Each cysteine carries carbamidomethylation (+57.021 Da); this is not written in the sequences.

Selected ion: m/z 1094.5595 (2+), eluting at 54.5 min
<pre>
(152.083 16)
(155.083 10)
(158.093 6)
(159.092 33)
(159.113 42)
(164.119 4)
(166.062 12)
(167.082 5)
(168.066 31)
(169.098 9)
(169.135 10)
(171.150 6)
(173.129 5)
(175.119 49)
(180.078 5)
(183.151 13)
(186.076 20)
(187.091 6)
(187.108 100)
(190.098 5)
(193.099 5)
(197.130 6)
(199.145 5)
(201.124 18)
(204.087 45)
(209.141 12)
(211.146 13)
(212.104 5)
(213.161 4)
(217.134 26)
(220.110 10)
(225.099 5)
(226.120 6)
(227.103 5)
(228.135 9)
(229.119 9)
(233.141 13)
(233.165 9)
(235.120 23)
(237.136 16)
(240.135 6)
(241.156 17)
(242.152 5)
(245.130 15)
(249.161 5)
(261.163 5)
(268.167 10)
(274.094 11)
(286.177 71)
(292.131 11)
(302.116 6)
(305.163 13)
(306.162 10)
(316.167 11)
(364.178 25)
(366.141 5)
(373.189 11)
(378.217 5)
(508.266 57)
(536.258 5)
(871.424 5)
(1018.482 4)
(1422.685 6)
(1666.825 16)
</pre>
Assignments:
175.119: y1+
508.266: y3+
1018.482: y7+
1422.685: y11+
1666.825: y13+
187.108: b2+
286.177: b3+
158.093: y1-NH3+
305.163: y2-NH3+
169.098: b2-H2O+
268.167: b3-H2O+
159.113: a2+
171.150: VV-CO internal
199.145: VV internal
209.141: VH-CO internal
217.134: PF-CO internal
233.165: LF-CO internal
235.120: HP internal
237.136: VH internal
245.130: PF internal
261.163: LF internal
292.131: AGY internal
302.116: DW internal
316.167: PFA internal
373.189: PFAG internal
159.092: imm. W
Candidate peptides:
- SVVVHPFAGYLFFTDWFR (confidence 90%)
Elemental formula: C110H146N24O24 | Calculated mass: 2187.0942 Da | Share of listed intensity explained: 59% | Bond coverage: 7 of 17 | Protein: Low-density lipoprotein receptor-related protein 2 (LRP2, P98164) | Residues: 830-847 | Observed mass: 2187.104 Da

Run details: The sample under study is from Homo sapiens. Conditions of this sample: material: urinary exosomes. Peptides were produced with trypsin as the protease. Fragmentation was carried out by HCD.